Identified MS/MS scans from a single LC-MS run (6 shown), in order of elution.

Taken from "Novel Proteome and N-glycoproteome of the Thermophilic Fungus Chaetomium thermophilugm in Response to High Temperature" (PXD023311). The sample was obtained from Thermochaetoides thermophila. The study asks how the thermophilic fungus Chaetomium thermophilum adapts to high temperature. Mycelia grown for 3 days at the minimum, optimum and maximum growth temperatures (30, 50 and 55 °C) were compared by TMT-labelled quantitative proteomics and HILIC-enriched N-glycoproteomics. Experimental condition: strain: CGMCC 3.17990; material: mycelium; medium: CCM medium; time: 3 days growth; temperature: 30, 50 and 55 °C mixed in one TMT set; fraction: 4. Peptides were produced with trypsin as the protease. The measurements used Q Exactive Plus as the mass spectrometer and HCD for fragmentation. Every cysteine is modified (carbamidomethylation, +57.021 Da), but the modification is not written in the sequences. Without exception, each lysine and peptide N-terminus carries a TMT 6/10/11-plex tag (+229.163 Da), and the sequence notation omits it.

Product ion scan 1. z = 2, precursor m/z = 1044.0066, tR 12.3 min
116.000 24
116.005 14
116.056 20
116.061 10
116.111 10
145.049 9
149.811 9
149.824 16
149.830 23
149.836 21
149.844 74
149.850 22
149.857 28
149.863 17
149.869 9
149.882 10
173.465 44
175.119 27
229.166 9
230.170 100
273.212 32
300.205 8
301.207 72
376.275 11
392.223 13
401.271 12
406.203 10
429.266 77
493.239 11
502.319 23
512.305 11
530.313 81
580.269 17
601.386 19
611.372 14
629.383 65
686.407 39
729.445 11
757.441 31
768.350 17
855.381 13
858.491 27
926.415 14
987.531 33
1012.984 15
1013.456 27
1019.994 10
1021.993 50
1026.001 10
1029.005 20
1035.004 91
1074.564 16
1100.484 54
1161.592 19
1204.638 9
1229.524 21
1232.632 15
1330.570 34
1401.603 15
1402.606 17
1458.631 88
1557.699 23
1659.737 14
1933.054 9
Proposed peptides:
1. AQTVGATESSASSTSSGSSR (99%)
Peak labels:
116.000 24 ?
116.005 14 ?
116.056 20 ?
116.061 10 ?
116.111 10 ?
145.049 9 ?
149.811 9 ?
149.824 16 ?
149.830 23 ?
149.836 21 ?
149.844 74 ?
149.850 22 ?
149.857 28 ?
149.863 17 ?
149.869 9 ?
149.882 10 ?
173.465 44 ?
175.119 27 y1
229.166 9 ?
230.170 100 tag ion
273.212 32 a1
300.205 8 ?
301.207 72 b1
376.275 11 ?
392.223 13 ?
401.271 12 a2
406.203 10 y4
429.266 77 b2
493.239 11 y5
502.319 23 a3
512.305 11 b3-H2O
530.313 81 b3
580.269 17 y6
601.386 19 a4
611.372 14 b4-H2O
629.383 65 b4
686.407 39 b5
729.445 11 a6
757.441 31 b6
768.350 17 y8
855.381 13 y9
858.491 27 b7
926.415 14 y10
987.531 33 b8
1012.984 15 ?
1013.456 27 y11
1019.994 10 ?
1021.993 50 ?
1026.001 10 ?
1029.005 20 ?
1035.004 91 p-H2O(2+)
1074.564 16 b9
1100.484 54 y12
1161.592 19 b10
1204.638 9 a11
1229.524 21 y13
1232.632 15 b11
1330.570 34 y14
1401.603 15 y15
1402.606 17 y15 isotope
1458.631 88 y16
1557.699 23 y17
1659.737 14 ?
1933.054 9 ?

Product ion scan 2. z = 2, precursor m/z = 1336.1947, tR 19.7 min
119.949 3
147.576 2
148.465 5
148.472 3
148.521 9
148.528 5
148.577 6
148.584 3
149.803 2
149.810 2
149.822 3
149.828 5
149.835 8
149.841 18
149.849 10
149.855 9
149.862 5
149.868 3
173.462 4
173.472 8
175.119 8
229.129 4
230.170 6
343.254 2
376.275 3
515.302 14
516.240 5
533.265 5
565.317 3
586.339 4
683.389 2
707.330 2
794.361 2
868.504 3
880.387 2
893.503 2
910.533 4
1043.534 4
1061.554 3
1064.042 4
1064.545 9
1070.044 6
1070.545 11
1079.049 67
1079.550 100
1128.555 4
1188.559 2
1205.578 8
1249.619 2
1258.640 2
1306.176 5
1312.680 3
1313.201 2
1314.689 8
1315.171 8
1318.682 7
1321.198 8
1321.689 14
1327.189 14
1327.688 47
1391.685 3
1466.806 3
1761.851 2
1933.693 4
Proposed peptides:
1. LGDAPARPSSVSVPAAATSSSPSSSR (90%)
Peak labels:
119.949 3 ?
147.576 2 ?
148.465 5 ?
148.472 3 ?
148.521 9 ?
148.528 5 ?
148.577 6 ?
148.584 3 ?
149.803 2 ?
149.810 2 ?
149.822 3 ?
149.828 5 ?
149.835 8 ?
149.841 18 ?
149.849 10 ?
149.855 9 ?
149.862 5 ?
149.868 3 ?
173.462 4 ?
173.472 8 ?
175.119 8 y1
229.129 4 ?
230.170 6 tag ion
343.254 2 b1
376.275 3 ?
515.302 14 b3
516.240 5 y5-NH3
533.265 5 y5
565.317 3 ?
586.339 4 b4
683.389 2 b5
707.330 2 y7
794.361 2 y8
868.504 3 ?
880.387 2 ?
893.503 2 b7-NH3
910.533 4 b7
1043.534 4 y22(2+)
1061.554 3 b21-NH3(2+)
1064.042 4 ?
1064.545 9 ?
1070.044 6 y23-H2O(2+)
1070.545 11 y23-NH3(2+)
1079.049 67 y23(2+)
1079.550 100 y23(2+) isotope
1128.555 4 ?
1188.559 2 y13-NH3
1205.578 8 y13
1249.619 2 ?
1258.640 2 ?
1306.176 5 ?
1312.680 3 ?
1313.201 2 ?
1314.689 8 ?
1315.171 8 ?
1318.682 7 ?
1321.198 8 ?
1321.689 14 ?
1327.189 14 p-H2O(2+)
1327.688 47 p-NH3(2+)
1391.685 3 y15
1466.806 3 b13
1761.851 2 y19
1933.693 4 ?

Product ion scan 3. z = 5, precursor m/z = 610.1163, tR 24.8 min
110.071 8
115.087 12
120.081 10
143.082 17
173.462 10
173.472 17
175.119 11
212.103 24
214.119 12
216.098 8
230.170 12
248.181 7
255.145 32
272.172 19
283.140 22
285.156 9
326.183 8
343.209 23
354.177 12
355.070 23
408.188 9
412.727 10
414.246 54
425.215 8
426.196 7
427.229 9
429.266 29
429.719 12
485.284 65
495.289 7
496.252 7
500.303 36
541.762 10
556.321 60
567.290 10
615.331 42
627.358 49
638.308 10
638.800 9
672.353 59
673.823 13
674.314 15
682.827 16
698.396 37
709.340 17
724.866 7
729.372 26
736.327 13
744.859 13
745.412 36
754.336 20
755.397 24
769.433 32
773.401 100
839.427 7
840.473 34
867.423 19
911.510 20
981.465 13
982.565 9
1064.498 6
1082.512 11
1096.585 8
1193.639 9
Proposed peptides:
1. AGAANGTPPSSGPSSGINTPNAAAAAAAAAAPR (90%)
Peak labels:
110.071 8 ?
115.087 12 AA-CO internal
120.081 10 ?
143.082 17 AA internal
173.462 10 ?
173.472 17 ?
175.119 11 y1
212.103 24 PN internal
214.119 12 AAA internal
216.098 8 NT internal
230.170 12 tag ion
248.181 7 ?
255.145 32 y2-NH3
272.172 19 y2
283.140 22 PNA internal
285.156 9 GIN internal
326.183 8 y3-NH3
343.209 23 y3
354.177 12 PNAA internal
355.070 23 ?
408.188 9 ?
412.727 10 ?
414.246 54 y4
425.215 8 PNAAA internal
426.196 7 PPSSG internal
427.229 9 ?
429.266 29 b3
429.719 12 ?
485.284 65 y5
495.289 7 ?
496.252 7 PNAAAA internal
500.303 36 b4
541.762 10 ?
556.321 60 y6
567.290 10 ?
615.331 42 ?
627.358 49 y7
638.308 10 ?
638.800 9 ?
672.353 59 ?
673.823 13 ?
674.314 15 ?
682.827 16 ?
698.396 37 y8
709.340 17 ?
724.866 7 ?
729.372 26 ?
736.327 13 ?
744.859 13 ?
745.412 36 ?
754.336 20 ?
755.397 24 ?
769.433 32 y9
773.401 100 ?
839.427 7 ?
840.473 34 y10
867.423 19 ?
911.510 20 y11
981.465 13 ?
982.565 9 ?
1064.498 6 ?
1082.512 11 ?
1096.585 8 y13
1193.639 9 y14

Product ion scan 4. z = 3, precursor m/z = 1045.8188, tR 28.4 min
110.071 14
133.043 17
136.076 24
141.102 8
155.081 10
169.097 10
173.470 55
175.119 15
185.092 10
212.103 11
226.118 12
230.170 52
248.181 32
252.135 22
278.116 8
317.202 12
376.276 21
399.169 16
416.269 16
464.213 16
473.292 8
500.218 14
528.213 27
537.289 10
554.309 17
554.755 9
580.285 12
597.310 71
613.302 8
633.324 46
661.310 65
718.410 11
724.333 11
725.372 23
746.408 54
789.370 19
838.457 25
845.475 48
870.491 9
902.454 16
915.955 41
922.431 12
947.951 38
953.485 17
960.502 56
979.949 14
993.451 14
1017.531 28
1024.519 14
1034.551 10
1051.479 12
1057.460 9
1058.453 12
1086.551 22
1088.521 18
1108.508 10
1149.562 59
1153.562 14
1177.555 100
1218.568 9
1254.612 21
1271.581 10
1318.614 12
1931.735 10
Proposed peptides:
1. SVGCIVDGCPPGM(+15.99)ELTEADIQPQM(+15.99)NR (98%)
Peak labels:
110.071 14 ?
133.043 17 imm C(cam)
136.076 24 ?
141.102 8 ?
155.081 10 ?
169.097 10 ?
173.470 55 ?
175.119 15 y1
185.092 10 ?
212.103 11 ?
226.118 12 ?
230.170 52 tag ion
248.181 32 ?
252.135 22 PPG internal
278.116 8 ?
317.202 12 b1
376.276 21 ?
399.169 16 PPGM(+15.99) internal
416.269 16 b2
464.213 16 ?
473.292 8 b3
500.218 14 ?
528.213 27 PPGM(+15.99)E internal
537.289 10 ?
554.309 17 ?
554.755 9 ?
580.285 12 ?
597.310 71 y5-CH4SO
613.302 8 ?
633.324 46 b4
661.310 65 y5
718.410 11 a5
724.333 11 ?
725.372 23 y6-CH4SO
746.408 54 b5
789.370 19 y6
838.457 25 y7-CH4SO
845.475 48 b6
870.491 9 ?
902.454 16 y7
915.955 41 ?
922.431 12 ?
947.951 38 y17-CH4SO(2+)
953.485 17 y8-CH4SO
960.502 56 b7
979.949 14 y17(2+)
993.451 14 ?
1017.531 28 b8
1024.519 14 y9-CH4SO
1034.551 10 ?
1051.479 12 ?
1057.460 9 ?
1058.453 12 ?
1086.551 22 ?
1088.521 18 y9
1108.508 10 ?
1149.562 59 a9
1153.562 14 y10-CH4SO
1177.555 100 b9
1218.568 9 ?
1254.612 21 y11-CH4SO
1271.581 10 ?
1318.614 12 y11
1931.735 10 ?

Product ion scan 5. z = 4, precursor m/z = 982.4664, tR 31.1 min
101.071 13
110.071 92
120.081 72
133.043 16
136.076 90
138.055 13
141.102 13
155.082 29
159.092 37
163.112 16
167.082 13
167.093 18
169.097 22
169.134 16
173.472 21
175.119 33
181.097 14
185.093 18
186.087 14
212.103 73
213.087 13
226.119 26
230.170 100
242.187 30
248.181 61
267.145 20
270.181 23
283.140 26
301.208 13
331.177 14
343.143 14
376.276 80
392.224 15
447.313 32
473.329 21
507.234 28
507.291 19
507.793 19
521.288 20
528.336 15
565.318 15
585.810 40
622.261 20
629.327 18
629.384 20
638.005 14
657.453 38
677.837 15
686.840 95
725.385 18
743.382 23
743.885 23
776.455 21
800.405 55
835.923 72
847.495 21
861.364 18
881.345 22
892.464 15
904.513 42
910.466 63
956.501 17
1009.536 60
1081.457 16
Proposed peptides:
1. AVQTFAGHESDINAIQFFPDGHSFVTGSDDATCR (99%)
Peak labels:
101.071 13 imm Q
110.071 92 imm H
120.081 72 imm F
133.043 16 imm C(cam)
136.076 90 ?
138.055 13 ?
141.102 13 ?
155.082 29 ?
159.092 37 ?
163.112 16 ?
167.082 13 ?
167.093 18 ?
169.097 22 ?
169.134 16 ?
173.472 21 ?
175.119 33 y1
181.097 14 ?
185.093 18 PD-CO internal
186.087 14 NA internal
212.103 73 ?
213.087 13 PD internal
226.119 26 ?
230.170 100 tag ion
242.187 30 ?
248.181 61 ?
267.145 20 ?
270.181 23 ?
283.140 26 ?
301.208 13 b1
331.177 14 ?
343.143 14 ?
376.276 80 ?
392.224 15 ?
447.313 32 ?
473.329 21 ?
507.234 28 y4
507.291 19 ?
507.793 19 ?
521.288 20 b8(2+)
528.336 15 b3
565.318 15 ?
585.810 40 b9(2+)
622.261 20 y5
629.327 18 b10(2+)
629.384 20 b4
638.005 14 ?
657.453 38 ?
677.837 15 b11-H2O(2+)
686.840 95 b11(2+)
725.385 18 ?
743.382 23 b12(2+)
743.885 23 b12(2+) isotope
776.455 21 b5
800.405 55 b13(2+)
835.923 72 b14(2+)
847.495 21 b6
861.364 18 y16(2+)
881.345 22 y8
892.464 15 b15(2+)
904.513 42 b7
910.466 63 ?
956.501 17 b16(2+)
1009.536 60 ?
1081.457 16 y10

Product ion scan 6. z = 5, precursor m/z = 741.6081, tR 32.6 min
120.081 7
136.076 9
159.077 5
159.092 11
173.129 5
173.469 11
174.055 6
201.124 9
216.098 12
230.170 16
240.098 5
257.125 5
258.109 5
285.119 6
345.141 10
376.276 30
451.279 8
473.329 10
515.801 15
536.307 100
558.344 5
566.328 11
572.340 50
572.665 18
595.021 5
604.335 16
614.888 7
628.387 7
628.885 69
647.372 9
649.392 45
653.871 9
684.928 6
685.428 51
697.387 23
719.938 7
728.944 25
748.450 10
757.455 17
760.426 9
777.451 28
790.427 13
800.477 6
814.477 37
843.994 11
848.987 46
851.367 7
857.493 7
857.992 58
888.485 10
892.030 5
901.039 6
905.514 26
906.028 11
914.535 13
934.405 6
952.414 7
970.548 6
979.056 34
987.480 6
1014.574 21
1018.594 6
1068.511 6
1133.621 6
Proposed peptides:
1. AQKDELILSGNSLEAVSQSAADIQQICK (99%)
Peak labels:
120.081 7 ?
136.076 9 ?
159.077 5 SA internal
159.092 11 ?
173.129 5 LS-CO internal
173.469 11 ?
174.055 6 ?
201.124 9 LS internal
216.098 12 SQ internal
230.170 16 tag ion
240.098 5 ?
257.125 5 QQ internal
258.109 5 AAD internal
285.119 6 ?
345.141 10 SAAD internal
376.276 30 y1
451.279 8 b4(2+)
473.329 10 ?
515.801 15 b5(2+)
536.307 100 y2
558.344 5 ?
566.328 11 ?
572.340 50 b6(2+)
572.665 18 ?
595.021 5 ?
604.335 16 ?
614.888 7 ?
628.387 7 ?
628.885 69 b7(2+)
647.372 9 ?
649.392 45 y3
653.871 9 ?
684.928 6 ?
685.428 51 b8(2+)
697.387 23 ?
719.938 7 b9-H2O(2+)
728.944 25 b9(2+)
748.450 10 b10-H2O(2+)
757.455 17 b10(2+)
760.426 9 y4-NH3
777.451 28 y4
790.427 13 ?
800.477 6 ?
814.477 37 b11(2+)
843.994 11 ?
848.987 46 b12-H2O(2+)
851.367 7 ?
857.493 7 ?
857.992 58 b12(2+)
888.485 10 y5-NH3
892.030 5 ?
901.039 6 ?
905.514 26 y5
906.028 11 b13-NH3(2+)
914.535 13 b13(2+)
934.405 6 ?
952.414 7 ?
970.548 6 b14-NH3(2+)
979.056 34 b14(2+)
987.480 6 ?
1014.574 21 b15(2+)
1018.594 6 y6
1068.511 6 ?
1133.621 6 y7